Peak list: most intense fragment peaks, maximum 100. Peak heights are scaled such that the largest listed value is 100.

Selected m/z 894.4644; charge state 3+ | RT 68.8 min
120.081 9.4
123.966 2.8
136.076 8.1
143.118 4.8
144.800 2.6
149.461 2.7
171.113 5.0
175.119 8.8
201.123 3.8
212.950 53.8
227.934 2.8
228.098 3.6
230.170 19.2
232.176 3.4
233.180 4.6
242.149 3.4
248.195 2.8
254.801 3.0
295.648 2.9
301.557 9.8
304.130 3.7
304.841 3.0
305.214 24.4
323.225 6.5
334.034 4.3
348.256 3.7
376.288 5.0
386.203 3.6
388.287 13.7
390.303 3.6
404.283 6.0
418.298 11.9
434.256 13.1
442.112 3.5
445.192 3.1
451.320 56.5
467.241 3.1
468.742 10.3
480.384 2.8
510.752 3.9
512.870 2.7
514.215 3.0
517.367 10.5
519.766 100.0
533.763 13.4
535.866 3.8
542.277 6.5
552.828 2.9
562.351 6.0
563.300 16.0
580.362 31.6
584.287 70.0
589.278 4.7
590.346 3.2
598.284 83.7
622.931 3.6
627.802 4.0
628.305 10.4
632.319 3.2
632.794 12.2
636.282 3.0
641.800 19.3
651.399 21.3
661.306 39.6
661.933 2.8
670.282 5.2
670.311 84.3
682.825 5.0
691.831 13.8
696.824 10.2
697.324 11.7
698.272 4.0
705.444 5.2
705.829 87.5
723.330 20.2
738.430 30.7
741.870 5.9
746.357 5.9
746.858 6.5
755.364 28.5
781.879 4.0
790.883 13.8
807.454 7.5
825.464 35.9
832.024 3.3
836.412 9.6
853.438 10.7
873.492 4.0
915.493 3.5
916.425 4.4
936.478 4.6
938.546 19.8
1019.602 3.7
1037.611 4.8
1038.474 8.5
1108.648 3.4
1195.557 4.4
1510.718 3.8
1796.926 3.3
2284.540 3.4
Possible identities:
1. (tmtpro)-EEC(cam)LM(ox)FESGAVAVLSSAEK(tmtpro) (90%)
Theoretical neutral mass: 2680.3585 Da | Precursor error: +4.8 ppm | Explained intensity: 25% | Cleavages seen: 12 of 18 | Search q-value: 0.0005 | Protein: Synaptojanin-1 (Synj1, Q62910) | Location: 28-46 | Organism: Rattus norvegicus | Order not shown by the fragments: M5-V11
Explained peaks: F immonium at 120.081, int. AVA at 242.149, intact tag at 305.214, b1 at 434.256, y1 at 451.320, y2-H2O at 562.351, b2 at 563.300, y2 at 580.362, y3 at 651.399, b3 at 723.330, y4 at 738.430, y5-H2O at 807.454, y5 at 825.464, b4 at 836.412, y6 at 938.546, y7-H2O at 1019.602, y7 at 1037.611, y8 at 1108.648, b7-CH4SO at 1195.557

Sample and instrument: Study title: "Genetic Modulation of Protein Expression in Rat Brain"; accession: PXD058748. Sample: Rattus norvegicus. Sample details: material: whole brain. Protein digestion was performed with trypsin. Fragmentation: HCD; instrument: Orbitrap Fusion.